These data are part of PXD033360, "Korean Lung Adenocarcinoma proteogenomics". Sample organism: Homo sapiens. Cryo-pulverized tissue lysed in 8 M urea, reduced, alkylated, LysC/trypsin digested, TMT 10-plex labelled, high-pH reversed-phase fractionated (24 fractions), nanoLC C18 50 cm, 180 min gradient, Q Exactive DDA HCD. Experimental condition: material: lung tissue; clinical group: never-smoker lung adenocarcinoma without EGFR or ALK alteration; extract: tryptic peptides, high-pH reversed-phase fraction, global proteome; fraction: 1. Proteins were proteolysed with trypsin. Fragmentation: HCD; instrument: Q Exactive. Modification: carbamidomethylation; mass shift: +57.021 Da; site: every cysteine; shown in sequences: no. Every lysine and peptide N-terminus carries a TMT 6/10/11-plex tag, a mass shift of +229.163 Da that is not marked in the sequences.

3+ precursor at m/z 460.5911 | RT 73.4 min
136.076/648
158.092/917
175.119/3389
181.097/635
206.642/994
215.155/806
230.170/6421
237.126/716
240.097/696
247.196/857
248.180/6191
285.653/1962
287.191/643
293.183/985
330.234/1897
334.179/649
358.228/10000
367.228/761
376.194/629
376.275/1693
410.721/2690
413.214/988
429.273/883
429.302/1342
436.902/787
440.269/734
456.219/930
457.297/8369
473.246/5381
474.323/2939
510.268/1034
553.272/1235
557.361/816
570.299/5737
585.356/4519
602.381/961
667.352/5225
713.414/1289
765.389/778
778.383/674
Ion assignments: y1 (175.119), y3 (376.194), y4 (473.246), y4++ (237.126), y5 (570.299), y5++ (285.653), y6 (667.352), y6++ (334.179), b1 (358.228), b2 (457.297), b3 (585.356), b4 (713.414), y1-NH3 (158.092), y4-NH3 (456.219), y5-NH3 (553.272), y7-NH3 (778.383), b2-NH3 (440.269), a1 (330.234), a2 (429.302), a3 (557.361), tag ion (230.170)
Sequence: QVQQPPPSNR
ID confidence: confident, 99%
Runners-up: nothing close
Elemental formula: C56[13C]4H99N18[15N]O18; Theoretical neutral mass: 1378.7520 Da; Share of listed intensity explained: 71%; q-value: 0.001; From protein: Protein transport protein Sec23A (SEC23A, Q15436); Protein's organism: Homo sapiens; Measured neutral mass: 1378.751 Da; Residues the ladder does not order: S8-N9